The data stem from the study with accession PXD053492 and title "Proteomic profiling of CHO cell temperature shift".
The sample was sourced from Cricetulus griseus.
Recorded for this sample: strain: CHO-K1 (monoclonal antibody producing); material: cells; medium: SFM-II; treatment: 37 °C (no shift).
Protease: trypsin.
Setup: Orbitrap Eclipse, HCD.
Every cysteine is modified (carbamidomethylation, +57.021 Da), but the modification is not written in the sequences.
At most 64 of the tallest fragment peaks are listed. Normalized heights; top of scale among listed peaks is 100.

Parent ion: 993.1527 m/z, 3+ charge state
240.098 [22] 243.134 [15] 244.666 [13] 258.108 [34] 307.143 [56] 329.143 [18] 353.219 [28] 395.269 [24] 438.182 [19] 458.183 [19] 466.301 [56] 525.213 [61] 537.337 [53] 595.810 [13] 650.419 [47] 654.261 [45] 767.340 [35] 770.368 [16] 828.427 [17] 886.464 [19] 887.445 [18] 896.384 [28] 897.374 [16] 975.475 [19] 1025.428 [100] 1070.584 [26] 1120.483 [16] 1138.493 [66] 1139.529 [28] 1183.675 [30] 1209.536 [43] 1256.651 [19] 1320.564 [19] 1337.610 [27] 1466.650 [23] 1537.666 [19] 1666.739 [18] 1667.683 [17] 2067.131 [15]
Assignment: LAPLAAIYQEIQEAEQAIEELESMCK - 99%
Formula: C129H209N31O45S2
Calculated mass: 2976.4460 Da
Precursor mass error: -3.3 ppm
Bond coverage: 19 of 25
Order not fixed by the main ion series: L1-L4, Y8-E10, C25-K26
Annotated peaks:
240.098 [22][internal QE-H2O] 243.134 [15][internal EI] 244.666 [13][?] 258.108 [34][internal QE] 307.143 [56][y2] 329.143 [18][internal QEA] 353.219 [28][internal APLA] 395.269 [24][b4] 438.182 [19][y3] 458.183 [19][internal QEAE] 466.301 [56][b5] 525.213 [61][y4] 537.337 [53][b6] 595.810 [13][?] 650.419 [47][b7] 654.261 [45][y5] 767.340 [35][y6] 770.368 [16][?] 828.427 [17][?] 886.464 [19][?] 887.445 [18][?] 896.384 [28][y7] 897.374 [16][?] 975.475 [19][?] 1025.428 [100][y8] 1070.584 [26][b10] 1120.483 [16][y9-H2O] 1138.493 [66][y9] 1139.529 [28][?] 1183.675 [30][b11] 1209.536 [43][y10] 1256.651 [19][?] 1320.564 [19][y11-NH3] 1337.610 [27][y11] 1466.650 [23][y12] 1537.666 [19][y13] 1666.739 [18][y14] 1667.683 [17][?] 2067.131 [15][?]